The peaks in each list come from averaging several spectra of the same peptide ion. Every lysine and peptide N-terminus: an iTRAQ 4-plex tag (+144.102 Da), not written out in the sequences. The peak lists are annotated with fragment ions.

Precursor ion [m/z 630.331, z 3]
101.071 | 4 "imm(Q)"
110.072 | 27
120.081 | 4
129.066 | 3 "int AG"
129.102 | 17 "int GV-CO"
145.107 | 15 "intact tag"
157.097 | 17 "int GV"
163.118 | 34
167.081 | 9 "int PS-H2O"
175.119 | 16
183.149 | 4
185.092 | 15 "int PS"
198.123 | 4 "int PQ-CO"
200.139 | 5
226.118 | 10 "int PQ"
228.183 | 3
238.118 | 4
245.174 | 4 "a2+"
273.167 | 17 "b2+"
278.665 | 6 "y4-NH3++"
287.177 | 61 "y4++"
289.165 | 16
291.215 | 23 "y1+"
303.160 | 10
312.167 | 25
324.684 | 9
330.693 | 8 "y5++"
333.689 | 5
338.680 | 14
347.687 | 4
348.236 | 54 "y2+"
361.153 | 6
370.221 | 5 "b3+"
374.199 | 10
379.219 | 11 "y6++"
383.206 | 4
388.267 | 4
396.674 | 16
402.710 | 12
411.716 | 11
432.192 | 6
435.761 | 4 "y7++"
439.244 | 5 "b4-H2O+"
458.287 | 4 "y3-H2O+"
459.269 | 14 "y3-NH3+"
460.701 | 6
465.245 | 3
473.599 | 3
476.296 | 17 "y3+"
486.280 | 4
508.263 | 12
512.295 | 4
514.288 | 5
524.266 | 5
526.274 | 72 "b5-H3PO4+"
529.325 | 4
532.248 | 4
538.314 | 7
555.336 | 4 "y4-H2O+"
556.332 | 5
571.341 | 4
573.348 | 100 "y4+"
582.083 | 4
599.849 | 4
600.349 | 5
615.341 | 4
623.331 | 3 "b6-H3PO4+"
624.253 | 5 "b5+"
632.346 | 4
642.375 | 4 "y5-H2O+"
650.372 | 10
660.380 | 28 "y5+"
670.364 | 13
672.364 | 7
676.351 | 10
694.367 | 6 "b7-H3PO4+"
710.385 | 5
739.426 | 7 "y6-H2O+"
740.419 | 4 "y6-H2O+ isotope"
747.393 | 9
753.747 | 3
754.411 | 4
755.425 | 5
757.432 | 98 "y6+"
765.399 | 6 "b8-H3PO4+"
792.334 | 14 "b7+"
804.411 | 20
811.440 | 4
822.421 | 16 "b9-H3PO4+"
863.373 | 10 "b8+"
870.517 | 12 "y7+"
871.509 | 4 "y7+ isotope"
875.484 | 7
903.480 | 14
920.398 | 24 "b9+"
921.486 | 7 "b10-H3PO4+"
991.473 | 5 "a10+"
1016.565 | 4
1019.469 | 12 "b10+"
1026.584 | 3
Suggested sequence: GAPSS[Phospho]PAAGVLPSPQGK
Match confidence: 55%
Not ruled out: GAPS[Phospho]SPAAGVLPSPQGK, 45%
The peaks do not settle the modification site.
Protein match: Nucleoporin NUP188 (Nup188, Q6ZQH8) | Protein positions: 1715-1731 | Protein's organism: Mus musculus

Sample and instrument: In terms of species, the sample is from Mus musculus. Fragmentation: HCD.